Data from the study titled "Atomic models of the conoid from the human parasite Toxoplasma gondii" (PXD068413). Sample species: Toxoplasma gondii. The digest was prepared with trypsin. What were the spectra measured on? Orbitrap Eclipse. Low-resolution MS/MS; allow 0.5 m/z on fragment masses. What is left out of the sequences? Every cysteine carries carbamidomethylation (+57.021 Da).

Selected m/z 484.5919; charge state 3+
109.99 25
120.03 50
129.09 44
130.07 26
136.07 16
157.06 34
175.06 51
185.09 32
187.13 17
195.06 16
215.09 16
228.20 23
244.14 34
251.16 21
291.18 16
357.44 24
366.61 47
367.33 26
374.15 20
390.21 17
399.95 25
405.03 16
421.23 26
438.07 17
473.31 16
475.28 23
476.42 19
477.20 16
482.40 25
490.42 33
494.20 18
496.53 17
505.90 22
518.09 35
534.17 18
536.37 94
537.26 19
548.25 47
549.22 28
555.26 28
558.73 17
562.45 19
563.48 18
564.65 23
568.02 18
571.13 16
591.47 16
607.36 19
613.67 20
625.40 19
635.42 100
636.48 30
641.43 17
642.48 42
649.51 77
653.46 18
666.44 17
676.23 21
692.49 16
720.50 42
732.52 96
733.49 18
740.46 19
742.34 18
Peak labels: 175.06 y1, 195.06 b2, 366.61 y8++, 390.21 y4, 421.23 b4, 536.37 b5, 537.26 b5 13C, 548.25 y6, 635.42 y7, 636.48 y7 13C, 649.51 b6, 720.50 b7, 732.52 y8, 733.49 y8 13C
Match: HGLIDLAPSGTGASR
Confidence: almost certain
Not ruled out: none
Calculated mass: 1450.7528 Da
Precursor mass error: +0.7 ppm
Share of listed intensity explained: 38%
Backbone bonds with an ion: 9 of 14
Protein match: RAP domain-containing protein (TGME49_267775, S8F225)
Observed mass: 1450.754 Da
Residues whose order the peaks leave open: H1-G2, G10-T11, G12-S14